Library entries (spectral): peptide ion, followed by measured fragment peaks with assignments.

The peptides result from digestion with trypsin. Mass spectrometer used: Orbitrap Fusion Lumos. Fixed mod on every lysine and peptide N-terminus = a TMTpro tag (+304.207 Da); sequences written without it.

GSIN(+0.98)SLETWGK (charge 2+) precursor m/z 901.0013
204.29	68
212.42	75
226.81	999
226.83	560
227.08	65
233.18	79
250.78	71
305.21	88 "intact tag"
362.23	128 "b1"
420.79	67
449.27	254 "b2"
451.32	251 "y1"
508.34	340 "y2"
534.36	102 "a3"
562.35	220 "b3"
624.28	94
677.38	473 "b4"
694.42	201 "y3"
745.25	82
764.41	114 "b5"
795.47	156 "y4"
800.67	76
877.49	106 "b6"
924.50	91 "y5"
928.84	80
950.95	66
963.49	75
1006.54	213 "b7"
1007.53	89
1037.59	124 "y6"
1089.85	74
1107.58	151 "b8"
1115.71	69
1124.62	467 "y7"
1189.12	81
1239.65	262 "y8"
1413.33	79
1638.89	85
1639.86	414
1643.87	245
1646.89	102
How sure: 99%